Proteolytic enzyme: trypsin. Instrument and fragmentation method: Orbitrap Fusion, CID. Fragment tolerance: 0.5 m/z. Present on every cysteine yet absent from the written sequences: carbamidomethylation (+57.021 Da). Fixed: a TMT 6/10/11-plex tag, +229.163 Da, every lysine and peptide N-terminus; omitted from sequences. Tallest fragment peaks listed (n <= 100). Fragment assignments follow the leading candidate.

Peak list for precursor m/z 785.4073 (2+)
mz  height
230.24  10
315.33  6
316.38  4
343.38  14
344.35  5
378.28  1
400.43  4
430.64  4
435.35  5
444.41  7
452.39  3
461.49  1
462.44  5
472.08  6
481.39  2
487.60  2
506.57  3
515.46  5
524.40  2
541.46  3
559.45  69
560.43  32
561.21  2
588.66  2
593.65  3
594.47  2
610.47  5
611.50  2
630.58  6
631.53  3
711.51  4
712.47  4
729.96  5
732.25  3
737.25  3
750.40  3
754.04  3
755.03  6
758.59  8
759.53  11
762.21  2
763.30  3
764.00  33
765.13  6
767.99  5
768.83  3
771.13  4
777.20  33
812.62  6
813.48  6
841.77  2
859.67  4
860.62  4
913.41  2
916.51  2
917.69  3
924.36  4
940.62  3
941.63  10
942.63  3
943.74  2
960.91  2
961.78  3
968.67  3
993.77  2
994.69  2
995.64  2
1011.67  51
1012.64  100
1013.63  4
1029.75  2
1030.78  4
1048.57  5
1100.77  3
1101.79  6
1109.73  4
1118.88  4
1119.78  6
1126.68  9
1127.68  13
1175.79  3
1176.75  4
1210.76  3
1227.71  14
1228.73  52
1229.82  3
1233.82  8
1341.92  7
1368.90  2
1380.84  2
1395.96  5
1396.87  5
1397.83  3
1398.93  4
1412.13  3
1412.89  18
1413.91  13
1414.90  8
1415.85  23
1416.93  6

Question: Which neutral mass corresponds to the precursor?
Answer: That works out to 1568.800 Da: (m/z − 1.00728) × 2.

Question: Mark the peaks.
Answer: a1 315.33 | b1 343.38 | y3-17 378.28 | y4-17 435.35 | b2 444.41 | y4 452.39 | b3-18 541.46 | b3 559.45 | b3+i 560.43 | y6 610.47 | y6+i 611.50 | b4 630.58 | b4+i 631.53 | y7 711.51 | b5 758.59 | y8 812.62 | b6 859.67 | y9 940.62 | y10 1011.67 | b8-18 1029.75 | b9-18 1100.77 | b9-17 1101.79 | y11 1126.68 | b10 1175.79 | y12-17 1210.76 | y12 1227.71 | b12 1395.96

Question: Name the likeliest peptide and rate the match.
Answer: ITDAQTTSAGGYR
How sure: very high, 99%
Close rivals: -

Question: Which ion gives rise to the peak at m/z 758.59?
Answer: The peak at m/z 758.59 is the ion b5, which here means the first 5 residues (ITDAQ), charge 1+.

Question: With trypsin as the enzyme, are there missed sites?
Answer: Missed sites: 0.